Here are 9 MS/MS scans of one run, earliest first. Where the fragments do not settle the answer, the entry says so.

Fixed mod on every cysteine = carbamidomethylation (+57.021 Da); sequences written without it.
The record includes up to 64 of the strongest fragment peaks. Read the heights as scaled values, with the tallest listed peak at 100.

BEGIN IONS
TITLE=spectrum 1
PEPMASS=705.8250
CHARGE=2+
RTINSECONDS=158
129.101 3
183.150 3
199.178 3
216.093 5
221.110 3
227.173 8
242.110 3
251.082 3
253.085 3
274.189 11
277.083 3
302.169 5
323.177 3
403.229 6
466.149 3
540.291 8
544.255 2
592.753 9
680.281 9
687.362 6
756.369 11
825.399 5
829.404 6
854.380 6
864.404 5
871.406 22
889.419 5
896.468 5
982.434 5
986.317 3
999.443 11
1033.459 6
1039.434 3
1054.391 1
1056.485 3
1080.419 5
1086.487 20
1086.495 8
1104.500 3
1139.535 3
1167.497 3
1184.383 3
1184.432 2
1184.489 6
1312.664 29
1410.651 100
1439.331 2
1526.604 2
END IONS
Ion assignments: 199.178 [a2+] | 227.173 [b2+] | 274.189 [y2+] | 403.229 [y3+] | 540.291 [y4+] | 687.362 [y5+] | 756.369 [y6-H3PO4+] | 871.406 [y7-H3PO4+] | 1080.419 [y8-NH3+] | 1086.495 [y9-H3PO4+] | 1184.489 [y9+] | 1410.651 [parent+]
Best match: LLSQDS[Phospho]FHEVR 95%
Formula: C58H92N17O22P; Measured neutral mass: 1409.635 Da; Order not shown by the fragments: S3-S6, V10-R11

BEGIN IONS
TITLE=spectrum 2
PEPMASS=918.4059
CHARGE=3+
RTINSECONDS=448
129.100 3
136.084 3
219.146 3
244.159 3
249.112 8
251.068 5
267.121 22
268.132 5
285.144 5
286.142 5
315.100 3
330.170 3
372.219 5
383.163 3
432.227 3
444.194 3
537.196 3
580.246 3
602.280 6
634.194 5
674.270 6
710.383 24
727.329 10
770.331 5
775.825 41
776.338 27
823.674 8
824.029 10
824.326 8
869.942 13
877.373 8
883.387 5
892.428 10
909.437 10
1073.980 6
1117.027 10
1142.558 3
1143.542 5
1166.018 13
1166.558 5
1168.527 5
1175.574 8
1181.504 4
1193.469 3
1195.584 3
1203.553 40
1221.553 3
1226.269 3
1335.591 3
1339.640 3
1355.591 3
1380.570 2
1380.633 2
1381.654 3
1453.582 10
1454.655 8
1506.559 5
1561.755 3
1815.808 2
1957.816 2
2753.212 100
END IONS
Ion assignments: 129.100 [y1-H2O+] | 244.159 [y2+] | 372.219 [y4+] | 602.280 [b12++] | 710.383 [y8+] | 775.825 [y16++] | 877.373 [y9+] | 1117.027 [y25-H3PO4++] | 1166.018 [y25++] | 1193.469 [y13+] | 1203.553 [b12+] | 1221.553 [y26-NH3++] | 1355.591 [y15-H3PO4+] | 1380.633 [b14-NH3+] | 1453.582 [y15+]
Best match: MYQGGAGGERPVPPYGGSDS[Phospho]PPSGAGPK 90%
Formula: C115H174N33O42PS; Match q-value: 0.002; Measured neutral mass: 2752.196 Da; Order not shown by the fragments: M1-Q3, G4-V12, P14-Y15, G16-D19, P21-G24, A25-G26, P27-K28

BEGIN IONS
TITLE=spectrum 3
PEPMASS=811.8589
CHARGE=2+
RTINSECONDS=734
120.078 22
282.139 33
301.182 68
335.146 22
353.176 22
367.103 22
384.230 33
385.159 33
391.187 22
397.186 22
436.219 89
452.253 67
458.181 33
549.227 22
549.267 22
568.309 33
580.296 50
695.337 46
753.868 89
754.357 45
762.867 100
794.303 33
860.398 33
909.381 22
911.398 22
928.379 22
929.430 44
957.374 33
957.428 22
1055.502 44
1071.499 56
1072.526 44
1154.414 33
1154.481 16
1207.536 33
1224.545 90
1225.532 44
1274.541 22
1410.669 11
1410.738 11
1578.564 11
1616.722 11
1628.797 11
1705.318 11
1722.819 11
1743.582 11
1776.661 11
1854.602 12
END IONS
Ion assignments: 120.078 [Imm-F] | 301.182 [y3+] | 353.176 [b4+] | 384.230 [y4-H3PO4+] | 452.253 [b5+] | 568.309 [y6-H3PO4+] | 695.337 [b7+] | 762.867 [parent-H3PO4++] | 928.379 [y8+] | 929.430 [a9+] | 957.428 [b9+] | 1224.545 [b12-H3PO4+]
Best match: PPSAVQDDFPST[Phospho]PGK 65%; PPSAVQDDFPS[Phospho]TPGK 25%
Measured neutral mass: 1621.703 Da

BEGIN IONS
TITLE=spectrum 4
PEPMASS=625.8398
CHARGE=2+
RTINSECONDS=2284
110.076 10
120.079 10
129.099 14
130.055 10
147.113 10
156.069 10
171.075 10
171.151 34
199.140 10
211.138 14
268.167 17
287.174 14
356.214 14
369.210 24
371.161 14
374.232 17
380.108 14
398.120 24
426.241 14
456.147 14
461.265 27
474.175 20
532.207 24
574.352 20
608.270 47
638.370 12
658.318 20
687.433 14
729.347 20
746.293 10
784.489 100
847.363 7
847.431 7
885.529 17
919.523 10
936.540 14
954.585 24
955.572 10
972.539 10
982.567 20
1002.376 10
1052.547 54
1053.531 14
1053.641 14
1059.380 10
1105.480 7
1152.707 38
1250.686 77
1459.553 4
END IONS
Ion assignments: 129.099 [y1-H2O+] | 147.113 [y1+] | 171.151 [a2+] | 199.140 [b2+] | 268.167 [b3-H3PO4+] | 369.210 [b4-H3PO4+] | 374.232 [y4+] | 461.265 [y5+] | 574.352 [y6+] | 687.433 [y7+] | 784.489 [y8+] | 885.529 [y9+] | 1052.547 [y10+] | 1053.641 [y11-H3PO4+]
Best match: VVS[Phospho]TPILSGAVK 95%; VVST[Phospho]PILSGAVK 5%
Formula: C53H96N13O19P; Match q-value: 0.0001; Measured neutral mass: 1249.665 Da; Order not shown by the fragments: G9-V11

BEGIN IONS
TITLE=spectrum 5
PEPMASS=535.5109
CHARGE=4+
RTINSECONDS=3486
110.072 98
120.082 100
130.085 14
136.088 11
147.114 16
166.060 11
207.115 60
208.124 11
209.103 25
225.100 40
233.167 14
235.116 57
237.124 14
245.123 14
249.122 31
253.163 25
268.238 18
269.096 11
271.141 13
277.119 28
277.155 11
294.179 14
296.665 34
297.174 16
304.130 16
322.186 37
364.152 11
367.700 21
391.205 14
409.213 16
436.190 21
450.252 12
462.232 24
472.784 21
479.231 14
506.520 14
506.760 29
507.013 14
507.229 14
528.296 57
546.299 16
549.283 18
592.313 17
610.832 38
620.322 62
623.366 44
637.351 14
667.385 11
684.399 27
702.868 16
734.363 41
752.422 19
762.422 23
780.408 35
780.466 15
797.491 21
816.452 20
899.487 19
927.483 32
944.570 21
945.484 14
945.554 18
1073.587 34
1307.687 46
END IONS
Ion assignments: 110.072 [Imm-H] | 120.082 [Imm-F] | 130.085 [y1-NH3+] | 147.114 [y1+] | 209.103 [internal-AH] | 225.100 [internal-HS] | 249.122 [internal-FE-CO] | 277.119 [internal-FE] | 277.155 [y2-NH3+] | 294.179 [y2+] | 322.186 [b3+] | 364.152 [internal-SFE] | 391.205 [b4-H2O+] | 409.213 [b4+] | 472.784 [y7++] | 528.296 [y4+] | 546.299 [internal-EFLR] | 549.283 [b6-H3PO4+] | 610.832 [y9++] | 620.322 [b7-H3PO4+] | 684.399 [y5+] | 702.868 [y11-NH3++] | 734.363 [b8-H3PO4+] | 780.466 [y6-NH3+] | 797.491 [y6+] | 1073.587 [y8+] | 1307.687 [y10+]
Best match: LAHSAS[Phospho]ANSFEFLRPHFK 75%; LAHS[Phospho]ASANSFEFLRPHFK 20%
Measured neutral mass: 2138.014 Da

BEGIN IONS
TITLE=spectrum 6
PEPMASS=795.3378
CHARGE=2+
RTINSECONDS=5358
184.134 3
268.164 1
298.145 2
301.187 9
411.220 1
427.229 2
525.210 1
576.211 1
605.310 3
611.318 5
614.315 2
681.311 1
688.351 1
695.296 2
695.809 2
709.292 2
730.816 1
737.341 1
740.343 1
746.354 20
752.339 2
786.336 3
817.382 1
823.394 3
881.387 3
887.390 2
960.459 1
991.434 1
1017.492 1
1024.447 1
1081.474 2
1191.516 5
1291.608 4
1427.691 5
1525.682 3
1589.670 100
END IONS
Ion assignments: 268.164 [internal-PLG] | 298.145 [b3+] | 301.187 [y3+] | 411.220 [b4+] | 427.229 [y5-H3PO4+] | 525.210 [y5+] | 605.310 [b6+] | 611.318 [y7-H3PO4+] | 695.296 [y13++] | 709.292 [y7+] | 730.816 [y14++] | 740.343 [y8-H3PO4+] | 746.354 [parent-H3PO4++] | 752.339 [b7+] | 786.336 [parent-H2O++] | 817.382 [b8-CH4SO+] | 881.387 [b8+] | 887.390 [y9-H3PO4+] | 1024.447 [y10-H3PO4+] | 1081.474 [y11-H3PO4+] | 1191.516 [b12-H3PO4+] | 1291.608 [y13-H3PO4+] | 1589.670 [parent+]
Best match: [Acetyl]-SAPLGHM[Oxidation]EPSGS[Phospho]PGK 98%
Formula: C63H101N18O26PS; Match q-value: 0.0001; Measured neutral mass: 1588.661 Da; Order not shown by the fragments: G5-H6, P9-S10, G11-S12, P13-K15

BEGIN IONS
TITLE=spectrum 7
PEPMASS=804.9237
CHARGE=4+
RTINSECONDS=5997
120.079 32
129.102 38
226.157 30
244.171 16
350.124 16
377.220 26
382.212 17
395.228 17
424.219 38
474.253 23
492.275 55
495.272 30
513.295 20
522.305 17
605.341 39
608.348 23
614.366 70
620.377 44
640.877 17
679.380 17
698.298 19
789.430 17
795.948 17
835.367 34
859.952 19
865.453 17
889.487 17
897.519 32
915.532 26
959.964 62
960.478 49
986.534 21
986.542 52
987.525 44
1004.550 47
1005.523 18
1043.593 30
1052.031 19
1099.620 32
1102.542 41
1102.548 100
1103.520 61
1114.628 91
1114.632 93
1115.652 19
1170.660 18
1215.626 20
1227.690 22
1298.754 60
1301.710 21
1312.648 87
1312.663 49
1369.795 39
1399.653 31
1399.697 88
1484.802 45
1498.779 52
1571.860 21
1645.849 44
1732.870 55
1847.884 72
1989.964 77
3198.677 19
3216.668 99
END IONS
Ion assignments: 120.079 [Imm-F] | 129.102 [y1-H2O+] | 226.157 [b2+] | 395.228 [internal-PPVT] | 424.219 [internal-PPTQ] | 513.295 [y5-H3PO4+] | 522.305 [b10++] | 605.341 [internal-PGIHSI] | 614.366 [b12++] | 620.377 [b6+] | 640.877 [b13-H2O++] | 698.298 [y6+] | 835.367 [y7+] | 859.952 [b17++] | 897.519 [b9-H2O+] | 915.532 [b9+] | 959.964 [y18++] | 1004.550 [y10-H3PO4+] | 1043.593 [b10+] | 1052.031 [y20++] | 1102.542 [y10+] | 1114.628 [b11+] | 1215.626 [y11+] | 1227.690 [b12+] | 1298.754 [b13+] | 1301.710 [y13-H3PO4+] | 1312.663 [y12+] | 1369.795 [b14+] | 1399.697 [y13+] | 1484.802 [b15+] | 1498.779 [y14+] | 1571.860 [b16+] | 1645.849 [y15+] | 1732.870 [y16+] | 1847.884 [y17+] | 1989.964 [y19+] | 3216.668 [parent+]
Best match: KPPPVTPPTQAIAADSFVSPLPGIHSISS[Phospho]PK 70%; KPPPVTPPTQAIAADSFVSPLPGIHSIS[Phospho]SPK 20%; KPPPVTPPTQAIAADSFVSPLPGIHS[Phospho]ISSPK 5%
Measured neutral mass: 3215.666 Da

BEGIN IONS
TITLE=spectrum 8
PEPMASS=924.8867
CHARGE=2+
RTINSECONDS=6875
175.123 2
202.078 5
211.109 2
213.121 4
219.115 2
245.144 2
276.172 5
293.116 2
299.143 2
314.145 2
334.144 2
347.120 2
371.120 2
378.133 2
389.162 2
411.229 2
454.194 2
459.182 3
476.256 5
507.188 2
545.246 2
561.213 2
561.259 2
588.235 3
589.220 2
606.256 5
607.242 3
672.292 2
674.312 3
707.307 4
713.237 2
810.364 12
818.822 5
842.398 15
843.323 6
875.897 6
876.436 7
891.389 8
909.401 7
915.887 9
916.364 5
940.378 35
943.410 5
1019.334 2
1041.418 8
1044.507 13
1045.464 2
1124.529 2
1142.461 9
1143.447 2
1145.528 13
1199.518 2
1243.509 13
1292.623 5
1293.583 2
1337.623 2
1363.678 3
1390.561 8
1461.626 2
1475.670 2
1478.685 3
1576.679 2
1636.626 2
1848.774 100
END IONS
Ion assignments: 371.120 [b4-NH3+] | 459.182 [b5+] | 588.235 [b6-H2O+] | 589.220 [b6-NH3+] | 606.256 [b6+] | 674.312 [y6-H3PO4+] | 707.307 [b7+] | 842.398 [y8-H3PO4+] | 843.323 [y7+] | 875.897 [parent-H3PO4++] | 891.389 [b9-H2O+] | 909.401 [b9+] | 915.887 [parent-H2O++] | 916.364 [parent-NH3++] | 940.378 [y8+] | 1041.418 [y9+] | 1044.507 [y10-H3PO4+] | 1142.461 [y10+] | 1145.528 [y11-H3PO4+] | 1243.509 [y11+] | 1292.623 [y12-H3PO4+] | 1390.561 [y12+] | 1461.626 [y13+] | 1478.685 [y14-H3PO4+] | 1576.679 [y14+] | 1848.774 [parent+]
Best match: SNADAFTTTPAES[Phospho]AETR 90%; SNADAFTTTPAESAET[Phospho]R 10%
Formula: C72H114N21O34P; Measured neutral mass: 1847.759 Da; Order not shown by the fragments: S1-A3, A11-R17

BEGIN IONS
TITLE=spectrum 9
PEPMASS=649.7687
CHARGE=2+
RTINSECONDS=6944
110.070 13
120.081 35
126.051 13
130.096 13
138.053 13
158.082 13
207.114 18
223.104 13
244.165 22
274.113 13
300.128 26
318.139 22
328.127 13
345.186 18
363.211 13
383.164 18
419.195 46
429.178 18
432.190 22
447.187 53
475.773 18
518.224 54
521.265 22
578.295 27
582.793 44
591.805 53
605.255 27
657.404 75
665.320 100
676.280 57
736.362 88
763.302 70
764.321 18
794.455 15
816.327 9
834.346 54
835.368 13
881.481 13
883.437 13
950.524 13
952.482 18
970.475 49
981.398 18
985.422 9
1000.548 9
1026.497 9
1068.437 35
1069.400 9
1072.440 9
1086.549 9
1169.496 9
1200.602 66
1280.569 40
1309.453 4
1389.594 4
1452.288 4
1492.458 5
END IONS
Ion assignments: 120.081 [Imm-F] | 447.187 [b4-H2O+] | 518.224 [b5-H2O+] | 521.265 [y5-H3PO4+] | 578.295 [y6-H3PO4+] | 605.255 [b6-H2O+] | 665.320 [y7-H3PO4+] | 676.280 [y6+] | 736.362 [y8-H3PO4+] | 763.302 [y7+] | 816.327 [y8-H2O+] | 834.346 [y8+] | 883.437 [y9-H3PO4+] | 970.475 [y10-H3PO4+] | 981.398 [y9+] | 1068.437 [y10+] | 1169.496 [y11+]
Best match: ETSFASGSAS[Phospho]FK 90%; ETSFASGS[Phospho]ASFK 5%
Formula: C53H80N13O23P; Measured neutral mass: 1297.523 Da; Order not shown by the fragments: G7-K12

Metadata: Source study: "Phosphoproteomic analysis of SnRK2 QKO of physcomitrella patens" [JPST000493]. The study looks for phosphoproteins that act downstream of SnRK2 protein kinases in abscisic acid (ABA) signalling in the moss Physcomitrella patens. Phosphoproteomes of a SnRK2 quadruple knockout mutant were measured by label-free LC-MS/MS, presumably alongside wild type. Digestion of the proteins employed trypsin. Data were collected on TripleTOF 5600.